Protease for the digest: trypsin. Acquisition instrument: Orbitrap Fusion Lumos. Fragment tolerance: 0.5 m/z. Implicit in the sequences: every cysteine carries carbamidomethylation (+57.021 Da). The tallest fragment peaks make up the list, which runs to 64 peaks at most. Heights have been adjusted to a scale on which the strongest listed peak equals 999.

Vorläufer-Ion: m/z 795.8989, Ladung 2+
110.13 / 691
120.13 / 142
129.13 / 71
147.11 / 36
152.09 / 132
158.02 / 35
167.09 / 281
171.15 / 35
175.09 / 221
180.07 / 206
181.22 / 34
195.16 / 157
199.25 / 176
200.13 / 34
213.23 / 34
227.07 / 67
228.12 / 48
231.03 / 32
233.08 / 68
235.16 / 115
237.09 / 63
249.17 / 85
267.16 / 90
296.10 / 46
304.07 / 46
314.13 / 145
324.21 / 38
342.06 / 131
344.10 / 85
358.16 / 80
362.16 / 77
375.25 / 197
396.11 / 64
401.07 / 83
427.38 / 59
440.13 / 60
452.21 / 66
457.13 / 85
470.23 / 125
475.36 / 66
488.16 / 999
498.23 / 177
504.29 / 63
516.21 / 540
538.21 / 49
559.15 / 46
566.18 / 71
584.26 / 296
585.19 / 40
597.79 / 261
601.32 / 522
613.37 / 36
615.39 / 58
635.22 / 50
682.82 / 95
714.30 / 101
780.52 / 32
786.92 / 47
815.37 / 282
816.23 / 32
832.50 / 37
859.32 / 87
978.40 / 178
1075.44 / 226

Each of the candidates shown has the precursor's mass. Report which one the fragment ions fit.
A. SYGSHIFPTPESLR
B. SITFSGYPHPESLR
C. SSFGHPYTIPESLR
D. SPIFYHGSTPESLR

Option: C; peptide: SSFGHPYTIPESLR.

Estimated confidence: 99%
Fragment annotation:
110.13 H immonium
120.13 F immonium
147.11 a2
175.09 b2 or y1
304.07 b3-H2O
358.16 y3-NH3
362.16 b4-NH3
375.25 y3
488.16 a5
498.23 b5-H2O
504.29 y4
516.21 b5
538.21 y9++
584.26 y5-NH3
597.79 y10-H2O++
601.32 y5
613.37 b6
635.22 y11++
714.30 y6
786.92 precursor-H2O++
815.37 y7
816.23 y7 isotope
859.32 b8-H2O
978.40 y8
1075.44 y9